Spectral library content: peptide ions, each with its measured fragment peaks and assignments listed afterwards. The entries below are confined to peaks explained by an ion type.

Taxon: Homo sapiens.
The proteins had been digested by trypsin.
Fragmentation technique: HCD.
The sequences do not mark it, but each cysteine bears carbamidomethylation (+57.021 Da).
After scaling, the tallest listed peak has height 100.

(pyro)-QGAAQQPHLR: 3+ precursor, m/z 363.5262
mz 110.072 abund 9 [imm(H)],
mz 115.087 abund 5 [internal AA-CO],
mz 129.066 abund 12 [internal GA],
mz 141.066 abund 5 [a2+],
mz 143.082 abund 4 [internal AA],
mz 169.061 abund 11 [b2+],
mz 175.120 abund 24 [y1+],
mz 200.103 abund 16 [internal AQ],
mz 212.103 abund 10 [a3+],
mz 213.135 abund 5 [y3++],
mz 235.120 abund 5 [internal PH],
mz 240.098 abund 16 [b3+],
mz 251.152 abund 3 [internal HL],
mz 257.125 abund 5 [internal QQ],
mz 261.662 abund 30 [y4++],
mz 283.141 abund 5 [a4+],
mz 288.204 abund 19 [y2+],
mz 311.136 abund 8 [b4+],
mz 317.180 abund 17 [y5-NH3++],
mz 328.161 abund 3 [internal AQQ],
mz 381.210 abund 37 [y6-NH3++],
mz 389.719 abund 3 [y6++],
mz 425.266 abund 16 [y3+],
mz 505.288 abund 3 [y4-NH3+],
mz 522.317 abund 100 [y4+],
mz 633.348 abund 5 [y5-NH3+],
mz 650.375 abund 25 [y5+],
mz 761.404 abund 10 [y6-NH3+]
Estimated probability: 0.99